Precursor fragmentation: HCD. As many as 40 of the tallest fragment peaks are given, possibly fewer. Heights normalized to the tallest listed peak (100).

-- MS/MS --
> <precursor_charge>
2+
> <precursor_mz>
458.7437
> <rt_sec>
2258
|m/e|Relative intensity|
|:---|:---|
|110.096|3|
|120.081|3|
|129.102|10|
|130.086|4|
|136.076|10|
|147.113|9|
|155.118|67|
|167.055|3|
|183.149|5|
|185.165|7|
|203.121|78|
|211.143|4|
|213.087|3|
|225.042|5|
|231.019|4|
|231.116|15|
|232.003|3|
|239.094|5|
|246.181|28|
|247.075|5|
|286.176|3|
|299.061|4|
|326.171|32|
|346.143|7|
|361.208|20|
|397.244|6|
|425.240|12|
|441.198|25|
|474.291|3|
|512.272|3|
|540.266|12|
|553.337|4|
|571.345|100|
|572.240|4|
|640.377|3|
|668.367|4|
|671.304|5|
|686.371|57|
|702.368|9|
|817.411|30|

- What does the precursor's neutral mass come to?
  The neutral mass is 915.473 Da, from (m/z − 1.00728) × 2.

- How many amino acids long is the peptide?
  A total of 8 residues.

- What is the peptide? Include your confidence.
  VMDPIDVK - confident, 99%

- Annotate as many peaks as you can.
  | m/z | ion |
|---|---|
| 147.113 | y1 |
| 246.181 | y2 |
| 361.208 | y3 |
| 474.291 | y4 |
| 571.345 | y5 |
| 286.176 | y5(2+) |
| 686.371 | y6 |
| 817.411 | y7 |
| 231.116 | b2 |
| 346.143 | b3 |
| 671.304 | b6 |
| 129.102 | y1-H2O |
| 130.086 | y1-NH3 |
| 553.337 | y5-H2O |
| 668.367 | y6-H2O |
| 203.121 | a2 |
| 183.149 | internal PI-CO |
| 211.143 | internal PI |
| 213.087 | internal DP |
| 247.075 | internal MD |
| 326.171 | internal DPI |
| 425.240 | internal PIDV |
| 441.198 | internal DPID |

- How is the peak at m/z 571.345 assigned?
  The peak at m/z 571.345 is y5: the last 5 residues (PIDVK), charge 1+.

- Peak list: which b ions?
  b2, b3 and b6.